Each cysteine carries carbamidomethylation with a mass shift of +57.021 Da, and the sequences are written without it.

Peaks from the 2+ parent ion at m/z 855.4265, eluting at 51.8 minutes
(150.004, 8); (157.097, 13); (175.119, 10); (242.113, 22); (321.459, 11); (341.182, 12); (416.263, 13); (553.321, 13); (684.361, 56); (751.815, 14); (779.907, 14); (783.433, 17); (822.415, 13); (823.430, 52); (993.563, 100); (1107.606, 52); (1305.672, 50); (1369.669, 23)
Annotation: 157.10 = a(2), 175.12 = y(1), 242.11 = b(3), 341.18 = b(4), 416.26 = y(3), 553.32 = y(4), 684.36 = y(5), 783.43 = y(6), 823.43 = precursor-CH4SO^2, 993.56 = y(8), 1107.61 = y(9), 1305.67 = y(11)-CH4SO, 1369.67 = y(11)
Top hit: SPGVM[+15.9949]DNPLVMHQLR, very high, 99%
Formula: C72H120N22O22S2; Precursor mass error: -0.3 ppm; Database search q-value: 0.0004; Protein: Myosin-7 (Myh7, Q91Z83); Protein's organism: Mus musculus; Observed mass: 1708.838 Da

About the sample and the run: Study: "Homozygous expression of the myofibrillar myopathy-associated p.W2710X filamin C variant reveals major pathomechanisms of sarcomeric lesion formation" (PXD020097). Derived from Mus musculus. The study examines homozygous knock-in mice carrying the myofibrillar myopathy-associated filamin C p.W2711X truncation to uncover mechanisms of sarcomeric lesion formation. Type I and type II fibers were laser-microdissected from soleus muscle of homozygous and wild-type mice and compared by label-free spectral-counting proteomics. The sample: material: soleus muscle fiber sarcoplasm, laser-microdissected; extract: tryptic digest. Proteolysis was carried out with trypsin. The spectra were recorded on Q Exactive.